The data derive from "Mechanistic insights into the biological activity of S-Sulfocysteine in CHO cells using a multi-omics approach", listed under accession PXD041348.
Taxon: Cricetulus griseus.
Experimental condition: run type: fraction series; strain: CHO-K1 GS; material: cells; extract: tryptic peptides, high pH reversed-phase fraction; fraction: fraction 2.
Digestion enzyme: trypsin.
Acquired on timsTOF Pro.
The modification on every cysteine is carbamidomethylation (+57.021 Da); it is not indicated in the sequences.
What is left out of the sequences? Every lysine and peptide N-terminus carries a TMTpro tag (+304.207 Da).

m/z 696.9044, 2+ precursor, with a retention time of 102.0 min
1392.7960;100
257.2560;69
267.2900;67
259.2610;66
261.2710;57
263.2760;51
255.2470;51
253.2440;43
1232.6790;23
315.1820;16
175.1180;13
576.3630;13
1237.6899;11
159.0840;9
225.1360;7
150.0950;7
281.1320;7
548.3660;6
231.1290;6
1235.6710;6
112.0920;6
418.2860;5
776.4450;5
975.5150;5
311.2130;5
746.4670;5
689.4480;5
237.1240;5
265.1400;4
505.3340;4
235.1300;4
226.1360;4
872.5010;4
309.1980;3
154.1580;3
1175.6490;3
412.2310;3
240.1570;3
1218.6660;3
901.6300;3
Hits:
- LSALGTEELR - 85%
PTMs: only the fixed ones | Calculated mass: 1391.7945 Da | Mass error: -0.2 ppm | Share of listed intensity explained: 22% | Cleavages seen: 6 of 9 | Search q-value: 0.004 | Peptide ends: one end was not made by the enzyme
Identified fragments: 175.12 [y1], 975.52 [y9], 505.33 [b2], 576.36 [b3], 689.45 [b4], 746.47 [b5], 1218.67 [b9], 548.37 [a3], 1392.80 [prec]